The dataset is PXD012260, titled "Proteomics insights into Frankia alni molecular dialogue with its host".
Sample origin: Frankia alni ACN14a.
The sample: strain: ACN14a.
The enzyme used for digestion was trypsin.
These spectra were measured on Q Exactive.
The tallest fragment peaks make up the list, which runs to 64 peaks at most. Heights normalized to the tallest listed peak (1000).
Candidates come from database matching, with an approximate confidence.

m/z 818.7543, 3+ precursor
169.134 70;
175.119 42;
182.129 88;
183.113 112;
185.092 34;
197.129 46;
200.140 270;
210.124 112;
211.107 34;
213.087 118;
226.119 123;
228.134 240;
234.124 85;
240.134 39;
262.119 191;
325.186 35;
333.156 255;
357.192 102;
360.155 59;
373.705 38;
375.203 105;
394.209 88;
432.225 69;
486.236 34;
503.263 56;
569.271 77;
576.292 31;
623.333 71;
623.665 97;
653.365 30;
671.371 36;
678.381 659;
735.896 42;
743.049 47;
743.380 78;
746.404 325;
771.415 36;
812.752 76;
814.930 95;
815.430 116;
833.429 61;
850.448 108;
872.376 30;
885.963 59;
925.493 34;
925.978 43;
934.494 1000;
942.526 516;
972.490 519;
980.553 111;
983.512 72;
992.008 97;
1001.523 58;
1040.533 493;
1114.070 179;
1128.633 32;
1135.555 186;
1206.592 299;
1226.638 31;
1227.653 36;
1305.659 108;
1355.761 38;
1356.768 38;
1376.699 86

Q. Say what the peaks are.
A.
  169.134 internal-VP-CO
  175.119 y1
  185.092 internal-PD-CO
  197.129 internal-VP
  200.140 a2
  210.124 b2-H2O
  211.107 b2-NH3
  213.087 internal-PD
  228.134 b2
  240.134 internal-PAA
  357.192 b3-H2O
  360.155 internal-FPD
  375.203 b3
  569.271 b5-H2O
  576.292 y6-H2O
  678.381 y14++
  735.896 y15++
  743.049 y23+++
  743.380 y23+++ isotope
  771.415 y16++
  812.752 p-H2O+++
  814.930 y17++
  815.430 y17++ isotope
  833.429 y9
  850.448 y18++
  885.963 y19++
  925.493 y20-H2O++
  925.978 y20-NH3++
  934.494 y20++
  992.008 y21++
  1040.533 y22++
  1114.070 y23++
  1355.761 y14
  1356.768 y14 isotope

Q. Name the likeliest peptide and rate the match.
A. QVFPDPAASADGPLRVPAAGFSAGR
Confidence: confident, 99%